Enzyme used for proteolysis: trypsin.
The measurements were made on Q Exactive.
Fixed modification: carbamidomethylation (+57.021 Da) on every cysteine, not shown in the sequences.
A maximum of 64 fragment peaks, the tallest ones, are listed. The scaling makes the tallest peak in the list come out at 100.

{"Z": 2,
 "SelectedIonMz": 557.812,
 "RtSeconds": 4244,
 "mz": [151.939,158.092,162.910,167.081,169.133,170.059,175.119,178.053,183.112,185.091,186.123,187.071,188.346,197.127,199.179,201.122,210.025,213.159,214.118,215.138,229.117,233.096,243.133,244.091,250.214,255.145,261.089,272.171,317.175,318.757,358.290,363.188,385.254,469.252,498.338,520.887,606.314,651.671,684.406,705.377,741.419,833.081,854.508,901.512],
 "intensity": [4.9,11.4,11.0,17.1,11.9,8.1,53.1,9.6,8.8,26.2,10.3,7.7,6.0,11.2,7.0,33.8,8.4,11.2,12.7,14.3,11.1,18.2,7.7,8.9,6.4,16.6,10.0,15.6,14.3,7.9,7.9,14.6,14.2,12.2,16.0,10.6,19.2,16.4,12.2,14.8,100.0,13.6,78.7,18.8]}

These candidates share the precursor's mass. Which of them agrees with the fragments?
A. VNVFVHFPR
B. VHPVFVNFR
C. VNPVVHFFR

C

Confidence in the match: 0.99
Assignments: 175.119: y1; 469.252: y3; 606.314: y4; 705.377: y5; 901.512: y7; 214.118: b2; 158.092: y1-NH3; 186.123: a2